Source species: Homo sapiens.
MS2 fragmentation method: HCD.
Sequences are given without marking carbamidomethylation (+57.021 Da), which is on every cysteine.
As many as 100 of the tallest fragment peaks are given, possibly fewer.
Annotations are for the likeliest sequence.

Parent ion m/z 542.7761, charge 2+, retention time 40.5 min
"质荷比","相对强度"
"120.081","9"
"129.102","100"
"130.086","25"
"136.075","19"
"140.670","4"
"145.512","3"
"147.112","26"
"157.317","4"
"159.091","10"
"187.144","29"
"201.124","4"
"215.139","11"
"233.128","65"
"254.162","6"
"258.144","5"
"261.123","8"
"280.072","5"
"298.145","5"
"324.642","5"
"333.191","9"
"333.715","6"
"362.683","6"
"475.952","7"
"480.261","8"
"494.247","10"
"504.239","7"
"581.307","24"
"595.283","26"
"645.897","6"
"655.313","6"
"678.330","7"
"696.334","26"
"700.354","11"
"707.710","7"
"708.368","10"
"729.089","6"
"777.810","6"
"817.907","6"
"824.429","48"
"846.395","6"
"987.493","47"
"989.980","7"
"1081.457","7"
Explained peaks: 120.081 imm. F, 129.102 y(1)-H2O, 130.086 y(1)-NH3, 136.075 imm. Y, 147.112 y(1), 159.091 imm. W, 233.128 a(2), 261.123 b(2), 333.191 y(2), 480.261 y(3), 494.247 y(7)++, 504.239 b(4), 581.307 y(4), 678.330 y(5)-H2O, 696.334 y(5), 824.429 y(6), 987.493 y(7)
Match: PYKDTFWK (0.99)
Formula: C54H73N11O13 | Explained intensity: 69% | Bonds covered: 7 of 7 | From protein: Scaffold protein ILK (ILK, Q13418) | Protein positions: 163-170 | Order taken from the database: none